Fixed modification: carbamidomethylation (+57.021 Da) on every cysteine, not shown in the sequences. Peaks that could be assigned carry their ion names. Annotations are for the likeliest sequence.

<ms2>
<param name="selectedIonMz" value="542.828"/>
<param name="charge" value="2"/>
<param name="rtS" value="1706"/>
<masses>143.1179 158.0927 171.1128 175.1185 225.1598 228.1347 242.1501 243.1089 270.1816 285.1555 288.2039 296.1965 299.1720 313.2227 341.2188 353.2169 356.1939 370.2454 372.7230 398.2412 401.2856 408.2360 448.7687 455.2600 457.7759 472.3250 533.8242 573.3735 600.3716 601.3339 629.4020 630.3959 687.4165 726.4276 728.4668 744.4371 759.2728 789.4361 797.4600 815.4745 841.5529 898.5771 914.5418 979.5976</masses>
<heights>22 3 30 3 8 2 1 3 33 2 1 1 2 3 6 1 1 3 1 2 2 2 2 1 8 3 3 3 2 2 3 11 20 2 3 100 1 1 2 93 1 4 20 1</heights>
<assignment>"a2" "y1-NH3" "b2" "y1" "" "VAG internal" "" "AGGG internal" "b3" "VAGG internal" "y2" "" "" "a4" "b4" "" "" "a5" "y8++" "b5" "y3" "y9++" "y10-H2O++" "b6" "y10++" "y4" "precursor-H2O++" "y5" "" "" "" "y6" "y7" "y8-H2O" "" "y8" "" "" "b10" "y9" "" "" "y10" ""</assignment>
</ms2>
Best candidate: GIVAGGGTALLR, near certain, 99%
Modifications: none; Chemical formula: C47H85N15O14; Explained intensity: 92%; Bond coverage: 10 of 11; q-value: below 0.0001; Organism: Ferrimicrobium acidiphilum

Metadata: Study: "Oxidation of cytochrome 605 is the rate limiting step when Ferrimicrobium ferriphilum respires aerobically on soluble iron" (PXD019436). Species sampled: Ferrimicrobium acidiphilum DSM 19497. Experimental condition: strain: DSM 19497; material: cells. Enzyme: trypsin. Measured on Orbitrap Fusion (HCD).